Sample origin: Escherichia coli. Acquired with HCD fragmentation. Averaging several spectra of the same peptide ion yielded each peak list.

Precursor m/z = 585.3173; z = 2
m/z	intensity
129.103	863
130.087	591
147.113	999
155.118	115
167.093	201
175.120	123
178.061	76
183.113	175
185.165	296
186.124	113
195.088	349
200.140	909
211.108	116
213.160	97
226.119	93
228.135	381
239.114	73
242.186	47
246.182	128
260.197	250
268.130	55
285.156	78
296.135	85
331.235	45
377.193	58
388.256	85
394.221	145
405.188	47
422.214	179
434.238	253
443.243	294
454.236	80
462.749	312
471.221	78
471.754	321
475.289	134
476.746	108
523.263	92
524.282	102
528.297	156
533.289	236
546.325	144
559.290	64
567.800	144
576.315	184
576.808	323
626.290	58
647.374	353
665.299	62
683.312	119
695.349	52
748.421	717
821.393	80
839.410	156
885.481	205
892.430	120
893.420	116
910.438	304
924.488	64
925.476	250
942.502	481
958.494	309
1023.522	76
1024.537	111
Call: NLGHTTASGAIK
Assignment confidence: 0.99
Other possibilities: n/a
Modifications: none; Elemental formula: C49H84N16O17; Theoretical neutral mass: 1168.6200 Da; Cleavages seen: 11 of 11; Organism: Escherichia coli
Ions assigned: {"y1-H2O": 129.103, "y1-NH3": 130.087, "y1": 147.113, "internal GH-CO": 167.093, "internal GH": 195.088, "a2": 200.140, "b2-NH3": 211.108, "b2": 228.135, "internal HT": 239.114, "y2-H2O": 242.186, "y2": 260.197, "b3-NH3": 268.130, "b3": 285.156, "internal GHT": 296.135, "y3": 331.235, "y4": 388.256, "a4": 394.221, "b4-NH3": 405.188, "b4": 422.214, "y9-H2O 2+": 434.238, "y9 2+": 443.243, "y10-H2O 2+": 462.749, "y10 2+": 471.754, "y5": 475.289, "b5": 523.263, "y11 2+": 528.297, "y6": 546.325, "parent-H2O 2+": 576.315, "parent-NH3 2+": 576.808, "y7": 647.374, "b7": 695.349, "y8": 748.421, "b9-H2O": 821.393, "y9": 885.481, "b10-H2O": 892.430, "b10-NH3": 893.420, "b10": 910.438, "y10-H2O": 924.488, "y10-NH3": 925.476, "y10": 942.502, "b11": 1023.522}